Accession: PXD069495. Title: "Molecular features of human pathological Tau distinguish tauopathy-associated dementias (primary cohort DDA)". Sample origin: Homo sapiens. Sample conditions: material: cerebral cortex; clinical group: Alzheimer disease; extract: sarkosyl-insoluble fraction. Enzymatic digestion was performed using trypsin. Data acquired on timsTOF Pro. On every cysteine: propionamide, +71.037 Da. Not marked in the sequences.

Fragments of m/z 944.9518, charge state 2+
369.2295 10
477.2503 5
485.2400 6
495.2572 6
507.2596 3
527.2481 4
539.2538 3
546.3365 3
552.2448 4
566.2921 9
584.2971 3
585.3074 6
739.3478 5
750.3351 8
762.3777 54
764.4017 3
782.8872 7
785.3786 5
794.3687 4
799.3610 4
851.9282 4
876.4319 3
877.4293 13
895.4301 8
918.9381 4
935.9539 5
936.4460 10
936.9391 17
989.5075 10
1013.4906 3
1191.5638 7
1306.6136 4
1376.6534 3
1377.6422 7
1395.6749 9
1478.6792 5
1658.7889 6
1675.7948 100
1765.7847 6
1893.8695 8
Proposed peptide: VNPTTANSDLNPGTTQMK
Est. probability: 99%
Modified residues: none; Calculated mass: 1887.8996 Da; Backbone bonds with an ion: 11 of 17; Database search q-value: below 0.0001; Protein: Metabotropic glycine receptor (GPR158, Q5T848)
Peak labels: y9++ at 495.2572, y4 at 507.2596, b6-H2O at 566.2921, b6 at 584.2971, y14++ at 739.3478, y7 at 762.3777, b8 at 785.3786, y8 at 876.4319, y17++ at 895.4301, prec-H2O++ at 935.9539, prec-NH3++ at 936.4460, y9 at 989.5075, b10 at 1013.4906, y11 at 1191.5638, y13 at 1376.6534, y16-NH3 at 1658.7889, y16 at 1675.7948